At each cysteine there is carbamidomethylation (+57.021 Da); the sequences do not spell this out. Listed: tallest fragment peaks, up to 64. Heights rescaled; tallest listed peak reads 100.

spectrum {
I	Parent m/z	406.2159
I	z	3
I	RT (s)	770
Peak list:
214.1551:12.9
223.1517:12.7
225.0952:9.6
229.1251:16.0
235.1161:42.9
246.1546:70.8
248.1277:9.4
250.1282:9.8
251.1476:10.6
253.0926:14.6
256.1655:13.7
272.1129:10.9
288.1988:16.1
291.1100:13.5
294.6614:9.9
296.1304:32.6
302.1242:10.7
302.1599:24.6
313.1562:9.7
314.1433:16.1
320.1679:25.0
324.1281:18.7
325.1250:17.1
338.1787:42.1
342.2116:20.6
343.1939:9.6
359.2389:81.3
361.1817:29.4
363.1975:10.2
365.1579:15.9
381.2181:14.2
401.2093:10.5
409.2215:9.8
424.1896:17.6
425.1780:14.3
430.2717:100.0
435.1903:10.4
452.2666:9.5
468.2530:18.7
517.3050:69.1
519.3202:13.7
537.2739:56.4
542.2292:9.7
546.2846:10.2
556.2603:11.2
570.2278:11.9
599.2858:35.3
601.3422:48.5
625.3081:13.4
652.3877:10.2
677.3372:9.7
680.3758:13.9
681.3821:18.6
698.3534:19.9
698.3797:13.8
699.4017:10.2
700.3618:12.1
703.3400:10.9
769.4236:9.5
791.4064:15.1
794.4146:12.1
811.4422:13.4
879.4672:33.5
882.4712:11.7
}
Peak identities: 246.1546 is y2 +AR, 359.2389 is y3 +L, 430.2717 is y4 +A, 517.3050 is y5 +S, 680.3758 is y6 +Y, 879.4672 is y8 +AQ, 338.1787 is b3 +ISH, 409.2215 is b4 +A, 537.2739 is b5 +Q, 229.1251 is y2-NH3, 342.2116 is y3-NH3, 791.4064 is y7-NH3, 320.1679 is b3-H2O, 225.0952 is internal SH, 256.1655 is internal ALA, 343.1939 is internal SALA, 424.1896 is internal SHAQ
Assignment: ISHAQYSALAR 0.99
Elemental formula: C53H85N17O16 | Monoisotopic mass: 1215.6360 Da | Precursor error: -8.3 ppm | Explained intensity: 45% | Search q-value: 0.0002 | Species: Mus musculus | Neutral mass: 1215.626 Da | Stretches of unproven order: I1-H3, A10-R11
Looks chimeric with: GIPHLVTHDAR, 3+, precursor 405.89. Ions: 361.1817 is y3, 599.2858 is y5, 698.3534 is y6, 811.4422 is y7

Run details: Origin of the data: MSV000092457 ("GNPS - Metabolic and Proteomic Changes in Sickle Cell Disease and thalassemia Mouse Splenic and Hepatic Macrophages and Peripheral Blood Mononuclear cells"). In terms of species, the sample is from Mus musculus. Conditions of this sample: material: spleen macrophages; health: beta-thalassemia; genotype: Hbbth3/+ (heterozygous beta1/beta2 globin deletion). Protease used: trypsin. Spectrometer: timsTOF Pro 2.